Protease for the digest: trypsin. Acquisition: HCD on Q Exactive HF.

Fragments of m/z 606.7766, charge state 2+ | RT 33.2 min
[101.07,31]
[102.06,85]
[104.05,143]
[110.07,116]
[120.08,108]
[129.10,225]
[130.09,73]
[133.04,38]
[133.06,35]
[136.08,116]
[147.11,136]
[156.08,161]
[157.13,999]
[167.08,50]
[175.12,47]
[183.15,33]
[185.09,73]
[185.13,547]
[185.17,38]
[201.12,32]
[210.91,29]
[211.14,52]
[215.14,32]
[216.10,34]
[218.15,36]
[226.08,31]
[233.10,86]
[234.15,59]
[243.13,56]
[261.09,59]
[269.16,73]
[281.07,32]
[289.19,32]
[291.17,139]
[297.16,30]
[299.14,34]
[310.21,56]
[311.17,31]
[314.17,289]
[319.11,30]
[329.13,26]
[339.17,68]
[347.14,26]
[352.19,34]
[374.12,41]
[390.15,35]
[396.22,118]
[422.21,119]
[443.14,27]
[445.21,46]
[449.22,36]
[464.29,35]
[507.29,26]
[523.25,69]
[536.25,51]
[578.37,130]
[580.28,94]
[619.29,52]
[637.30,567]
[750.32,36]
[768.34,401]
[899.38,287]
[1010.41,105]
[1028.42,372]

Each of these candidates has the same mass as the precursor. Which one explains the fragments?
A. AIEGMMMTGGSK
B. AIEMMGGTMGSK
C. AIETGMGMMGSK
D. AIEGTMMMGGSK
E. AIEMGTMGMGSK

The answer is AIEMMGGTMGSK, option B.

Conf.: 0.99
Fragment ions: E immonium at 102.06, M immonium at 104.05, y1-H2O at 129.10, y1-NH3 at 130.09, y1 at 147.11, a2 at 157.13, b2 at 185.13, IE-CO internal at 215.14, GGT internal at 216.10, TM internal at 233.10, y2 at 234.15, IE internal at 243.13, EM internal at 261.09, y3 at 291.17, b3 at 314.17, MGGT internal at 347.14, y4 at 422.21, b4 at 445.21, y5 at 523.25, y6 at 580.28, y7-H2O at 619.29, y7 at 637.30, y8-H2O at 750.32, y8 at 768.34, y9 at 899.38, y10-H2O at 1010.41, y10 at 1028.42